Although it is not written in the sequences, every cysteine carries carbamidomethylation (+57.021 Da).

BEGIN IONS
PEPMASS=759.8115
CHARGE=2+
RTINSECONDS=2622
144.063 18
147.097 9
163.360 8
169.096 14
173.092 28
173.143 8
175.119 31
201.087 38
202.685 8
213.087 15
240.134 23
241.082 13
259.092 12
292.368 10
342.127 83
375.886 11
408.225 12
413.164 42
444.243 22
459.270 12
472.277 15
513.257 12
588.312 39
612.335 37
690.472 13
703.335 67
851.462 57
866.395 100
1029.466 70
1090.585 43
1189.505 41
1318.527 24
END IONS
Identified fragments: 866.395: y7, 1029.466: y8, 703.335: y6, 1189.505: y9, 588.312: y5, 201.087: b2, 175.119: y1, 173.092: a2, 1318.527: y10, 241.082: int(EE-18), 459.270: y4, 259.092: int(EE)
Peptide call: AEECYYDENVAR (prob. 99%)
PTMs: only the fixed ones; Elemental formula: C63H91N17O25S; Calculated monoisotopic mass: 1517.6093 Da; Precursor mass error: -0.5 ppm; Backbone bonds with an ion: 8 of 11; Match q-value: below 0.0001; Protein match: Laminin subunit alpha-2 (LAMA2, P24043); Neutral mass: 1517.608 Da

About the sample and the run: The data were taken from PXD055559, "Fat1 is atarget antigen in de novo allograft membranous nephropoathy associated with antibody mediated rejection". The material is from Homo sapiens. Recorded for this sample: material: kidney allograft glomeruli (laser-microdissected, FFPE). Proteolysis: trypsin. Acquisition instrument: Q Exactive.